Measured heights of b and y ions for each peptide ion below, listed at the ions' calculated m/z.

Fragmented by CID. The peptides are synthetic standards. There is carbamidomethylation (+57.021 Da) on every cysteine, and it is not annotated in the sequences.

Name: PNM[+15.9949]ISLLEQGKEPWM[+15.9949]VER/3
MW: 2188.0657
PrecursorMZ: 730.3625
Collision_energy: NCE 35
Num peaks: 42
212.103 51 b2
304.162 35 y2
359.138 178 b3
368.676 19 y5++
403.230 44 y3
417.202 68 y6++
472.222 131 b4
481.724 7 y7++
545.771 71 y8++
550.265 55 y4
559.254 46 b5
574.282 126 y9++
614.324 23 b11++
638.311 189 y10++
672.339 90 b6
678.845 255 b12++
702.832 191 y11++
736.345 13 y5
759.375 110 y12++
785.423 76 b7
815.917 194 y13++
820.411 19 b14++
833.397 558 y6
859.433 999 y14++
893.929 14 b15++
914.465 87 b8
915.975 654 y15++
943.463 17 b16++
962.440 213 y7
989.492 480 y16++
1007.984 20 b17++
1042.524 49 b9
1046.514 338 y17++
1090.535 23 y8
1099.545 23 b10
1147.556 72 y9
1227.640 31 b11
1275.615 20 y10
1356.683 23 b12
1404.658 7 y11
1517.742 4 y12
1717.858 1 y14

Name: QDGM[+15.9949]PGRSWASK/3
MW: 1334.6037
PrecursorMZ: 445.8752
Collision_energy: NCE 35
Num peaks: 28
147.113 96 y1
153.095 12 y3++
234.145 171 y2
244.093 83 b2
246.134 9 y4++
289.650 9 y5++
301.114 7 b3
305.182 114 y3
367.701 75 y6++
379.666 56 b7++
396.212 175 y7++
444.738 127 y8++
448.150 3 b4
491.261 49 y4
516.222 12 b9++
518.256 148 y9++
545.202 10 b5
546.766 999 y10++
551.740 44 b10++
578.293 199 y5
595.256 177 b11++
602.224 21 b6
604.280 323 y11++
734.394 7 y6
758.325 5 b7
791.416 33 y7
888.469 3 y8
1092.526 1 y10

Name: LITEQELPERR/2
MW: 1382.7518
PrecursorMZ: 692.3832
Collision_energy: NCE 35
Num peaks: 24
227.175 72 b2
328.223 80 b3
331.220 736 y2
335.703 98 y5++
400.225 27 y6++
457.266 70 b4
460.263 33 y3
464.254 598 y7++
557.315 304 y4
579.299 381 y9++
585.324 114 b5
605.327 26 b10++
635.841 145 y10++
670.399 999 y5
714.367 394 b6
799.442 103 y6
827.451 253 b7
924.504 69 b8
927.501 45 y7
1053.546 330 b9
1056.543 26 y8
1157.591 52 y9
1209.647 487 b10
1270.675 7 y10

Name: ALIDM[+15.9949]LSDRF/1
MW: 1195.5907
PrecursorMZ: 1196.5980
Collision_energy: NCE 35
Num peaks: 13
413.239 3 b4
437.214 8 y3
524.246 11 y4
560.275 22 b5
637.330 45 y5
673.359 12 b6
760.391 8 b7
784.366 999 y6
875.418 19 b8
899.393 27 y7
1012.477 18 y8
1031.519 204 b9
1125.561 4 y9

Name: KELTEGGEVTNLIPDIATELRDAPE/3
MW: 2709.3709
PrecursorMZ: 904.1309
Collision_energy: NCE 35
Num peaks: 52
258.145 1 b2
301.163 1 b5++
316.150 4 y3
371.229 5 b3
415.206 1 y7++
431.177 5 y4
472.240 5 b9++
472.277 5 b4
501.249 2 y9++
557.791 2 y10++
579.786 6 b11++
587.278 30 y5
601.319 2 b5
615.304 2 y11++
636.328 48 b12++
658.341 3 b6
663.830 64 y12++
692.870 61 b13++
700.362 39 y6
715.362 5 b7
720.372 17 y13++
741.396 5 b14++
829.405 20 y7
833.936 6 y15++
844.405 5 b8
855.451 39 b16++
884.460 13 y16++
890.970 22 b17++
930.453 32 y8
941.494 6 b18++
943.473 6 b9
1001.490 29 y9
1006.015 42 b19++
1044.521 4 b10
1055.537 5 y20++
1062.557 29 b20++
1114.574 7 y10
1140.608 50 b21++
1158.564 8 b11
1170.582 3 y22++
1198.121 28 b22++
1227.124 2 y23++
1229.601 7 y11
1233.640 999 b23++
1271.648 17 b12
1291.645 2 y24++
1326.654 131 y12
1384.732 67 b13
1439.738 7 y13
1552.822 1 y14
1596.812 1 b15
1866.981 1 y17

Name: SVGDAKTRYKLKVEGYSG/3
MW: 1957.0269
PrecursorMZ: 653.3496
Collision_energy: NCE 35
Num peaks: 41
187.108 10 b2
244.129 7 b3
326.135 4 y3
330.172 3 b7++
359.156 12 b4
370.185 2 y7++
383.156 6 y4
408.222 15 b8++
430.193 8 b5
489.754 3 b9++
512.199 11 y5
553.801 64 b10++
558.288 26 b6
572.306 16 y10++
610.343 25 b11++
611.267 33 y6
659.336 3 b7
674.391 15 b12++
700.880 55 y12++
723.925 28 b13++
739.362 23 y7
764.928 48 y13++
788.446 93 b14++
800.446 235 y14++
815.437 8 b8
816.957 26 b15++
852.446 30 y8
857.960 56 y15++
886.471 999 y16++
898.489 294 b16++
936.005 3 y17++
942.005 14 b17++
978.500 5 b9
980.541 7 y9
1106.595 5 b10
1143.604 8 y10
1219.679 4 b11
1299.706 1 y11
1347.774 1 b12
1400.753 1 y12
1446.843 1 b13

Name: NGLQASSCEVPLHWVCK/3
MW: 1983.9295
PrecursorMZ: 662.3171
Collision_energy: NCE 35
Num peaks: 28
285.156 153 b3
307.143 4 y2
365.179 5 y5++
406.212 7 y3
413.214 42 b4
470.247 82 y7++
484.251 33 b5
519.781 64 y8++
571.283 20 b6
584.303 16 y9++
592.291 12 y4
697.330 5 b13++
707.834 129 y11++
729.350 16 y5
751.350 354 y12++
786.869 673 y13++
790.370 7 b14++
842.434 346 y6
850.898 999 y14++
907.440 52 y15++
919.919 7 b16++
935.951 18 y16++
939.487 48 y7
947.389 17 b9
1038.555 5 y8
1046.457 11 b10
1256.594 1 b12
1414.661 1 y11

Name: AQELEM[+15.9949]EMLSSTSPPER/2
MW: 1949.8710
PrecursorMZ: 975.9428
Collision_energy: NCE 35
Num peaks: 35
329.146 16 b3
401.214 53 y3
430.709 9 y8++
442.230 35 b4
487.251 52 y9++
498.267 999 y4
552.771 31 y10++
571.272 40 b5
585.299 332 y5
617.293 33 y11++
686.347 261 y6
690.810 65 y12++
718.308 44 b6
755.332 66 y13++
773.379 360 y7
811.874 167 y14++
847.350 209 b7
860.411 568 y8
876.395 398 y15++
940.424 130 y16++
978.391 8 b8
1091.475 407 b9
1104.535 121 y10
1178.507 142 b10
1233.578 100 y11
1265.539 99 b11
1366.587 101 b12
1380.613 95 y12
1453.619 333 b13
1509.656 61 y13
1550.671 14 b14
1622.740 38 y14
1647.724 11 b15
1751.783 8 y15
1776.767 47 b16

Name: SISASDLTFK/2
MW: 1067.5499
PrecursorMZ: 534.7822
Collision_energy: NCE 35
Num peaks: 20
201.123 197 b2
288.155 30 b3
294.181 19 y2
355.690 1 y6++
359.193 14 b4
391.208 1 y7++
395.229 26 y3
434.724 43 y8++
446.225 12 b5
491.266 7 y9++
508.313 11 y4
561.251 5 b6
623.340 39 y5
674.336 10 b7
710.372 117 y6
775.383 9 b8
781.409 71 y7
868.441 999 y8
922.452 5 b9
981.525 1 y9

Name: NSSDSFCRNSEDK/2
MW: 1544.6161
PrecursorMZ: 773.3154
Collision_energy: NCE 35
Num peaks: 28
262.140 188 y2
391.182 53 y3
404.141 87 b4
454.698 13 y7++
478.214 79 y4
491.173 44 b5
528.232 10 y8++
571.748 999 y9++
578.228 44 b10++
592.257 103 y5
629.262 90 y10++
638.242 6 b6
642.749 32 b11++
672.778 368 y11++
700.263 160 b12++
716.294 424 y12++
748.358 167 y6
798.272 16 b7
908.389 152 y7
954.373 121 b8
1055.458 138 y8
1068.416 147 b9
1142.490 317 y9
1155.448 34 b10
1257.516 74 y10
1284.491 441 b11
1344.548 59 y11
1399.518 375 b12

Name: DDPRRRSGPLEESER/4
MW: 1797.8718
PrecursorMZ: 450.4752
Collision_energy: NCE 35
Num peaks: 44
175.119 181 y1
196.100 30 y3++
231.061 9 b2
242.611 38 b4++
260.622 31 y4++
266.144 6 b6+++
295.155 9 b7+++
304.162 104 y2
314.162 41 b8+++
320.662 6 b5++
325.143 17 y5++
328.114 31 b3
346.513 115 b9+++
381.685 14 y6++
391.194 691 y3
398.712 15 b6++
439.229 114 y11+++
458.722 12 y8++
470.236 999 b12+++
470.739 999 b8++
484.215 26 b4
491.262 9 y12+++
499.246 117 b13+++
502.238 159 y9++
519.265 131 b9++
520.236 878 y4
523.613 56 y13+++
542.261 157 b14+++
561.956 68 y14+++
575.807 182 b10++
580.289 21 y10++
640.316 295 b5
640.329 295 b11++
649.279 251 y5
658.339 2 y11++
704.850 49 b12++
736.390 1 y12++
762.363 16 y6
796.417 1 b6
842.430 1 y14++
859.416 6 y7
916.437 4 y8
940.471 1 b8
1003.469 2 y9

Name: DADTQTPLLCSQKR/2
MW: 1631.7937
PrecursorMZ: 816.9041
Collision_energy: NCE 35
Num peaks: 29
302.098 17 b3
303.214 17 y2
403.146 73 b4
431.272 14 y3
452.755 4 y7++
501.282 44 y8++
518.305 86 y4
531.205 23 b5
551.805 56 y9++
632.252 119 b6
666.359 321 y11++
678.335 241 y5
723.872 94 y12++
729.305 6 b7
729.848 6 b13++
759.391 244 y13++
791.419 121 y6
842.389 8 b8
904.503 29 y7
955.473 22 b9
1001.556 999 y8
1102.604 291 y9
1115.504 14 b10
1202.536 2 b11
1230.662 42 y10
1330.594 4 b12
1331.710 7 y11
1446.737 3 y12
1458.689 13 b13